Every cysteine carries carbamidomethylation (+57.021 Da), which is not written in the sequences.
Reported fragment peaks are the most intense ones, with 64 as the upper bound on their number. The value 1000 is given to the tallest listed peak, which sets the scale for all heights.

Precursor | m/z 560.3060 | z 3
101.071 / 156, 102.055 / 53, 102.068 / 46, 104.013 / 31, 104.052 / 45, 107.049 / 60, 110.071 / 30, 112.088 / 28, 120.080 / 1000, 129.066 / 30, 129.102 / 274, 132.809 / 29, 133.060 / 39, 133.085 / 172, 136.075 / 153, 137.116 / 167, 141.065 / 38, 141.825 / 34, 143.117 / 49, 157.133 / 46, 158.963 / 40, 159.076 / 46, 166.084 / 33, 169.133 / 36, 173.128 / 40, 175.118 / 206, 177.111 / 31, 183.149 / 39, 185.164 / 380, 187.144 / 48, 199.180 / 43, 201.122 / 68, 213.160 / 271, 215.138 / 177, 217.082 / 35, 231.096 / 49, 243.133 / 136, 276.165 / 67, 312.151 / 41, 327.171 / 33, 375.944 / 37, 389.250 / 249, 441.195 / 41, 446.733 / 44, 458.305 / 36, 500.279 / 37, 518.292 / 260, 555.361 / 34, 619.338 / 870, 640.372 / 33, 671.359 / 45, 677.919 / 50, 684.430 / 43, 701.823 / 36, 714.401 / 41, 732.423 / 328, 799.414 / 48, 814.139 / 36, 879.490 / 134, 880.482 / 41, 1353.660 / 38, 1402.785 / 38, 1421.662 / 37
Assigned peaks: 101.071: Q immonium; 102.055: E immonium; 112.088: R-17 immonium; 120.080: F immonium; 175.118: y1; 185.164: a2; 187.144: internal LT-28; 213.160: b2; 215.138: internal LT; 217.082: internal ES; 231.096: internal TE; 243.133: internal LE; 276.165: y2; 389.250: y3; 500.279: y4-18; 518.292: y4; 619.338: y5; 671.359: b6; 732.423: y6; 799.414: b7; 879.490: y7
Interpretation: VLLESEQFLTELTR picked at isotope +1
Confidence in the match: good, 90%
Mods: none
Matched intensity: 67%
Backbone bonds with an ion: 9 of 13
From protein: Signal recognition particle 14 kDa protein (SRP14, P37108)
Location: 2-15
Organism: Homo sapiens

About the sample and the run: The sample originates from Homo sapiens. The protease used was trypsin. Fragment ions were generated by HCD.